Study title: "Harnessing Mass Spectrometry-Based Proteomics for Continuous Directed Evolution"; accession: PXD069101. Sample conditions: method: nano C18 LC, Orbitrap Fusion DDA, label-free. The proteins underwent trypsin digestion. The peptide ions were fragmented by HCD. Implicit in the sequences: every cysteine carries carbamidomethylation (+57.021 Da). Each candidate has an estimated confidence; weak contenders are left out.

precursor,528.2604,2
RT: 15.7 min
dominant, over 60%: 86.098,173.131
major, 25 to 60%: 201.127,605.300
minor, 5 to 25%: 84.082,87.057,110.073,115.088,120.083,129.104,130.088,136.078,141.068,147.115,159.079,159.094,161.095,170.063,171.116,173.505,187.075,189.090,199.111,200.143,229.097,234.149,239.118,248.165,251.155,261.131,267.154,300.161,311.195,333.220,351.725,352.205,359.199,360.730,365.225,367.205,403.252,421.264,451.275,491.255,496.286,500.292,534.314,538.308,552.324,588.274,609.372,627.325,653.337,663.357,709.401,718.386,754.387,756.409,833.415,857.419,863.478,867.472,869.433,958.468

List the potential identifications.
PTTEFDFAK, very high

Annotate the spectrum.
immonium K-NH3 84.082, immonium F 120.083, y1-H2O 129.104, y1-NH3 130.088, y1 147.115, a2 171.116, b2 199.111, y2-H2O 200.143, y2-NH3 201.127, b3 300.161, y3 365.225, y5 627.325, y7 857.419, y8 958.468

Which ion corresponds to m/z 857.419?
The signal at m/z 857.419 is annotated y7: the last 7 residues (TEFDFAK), charge 1+.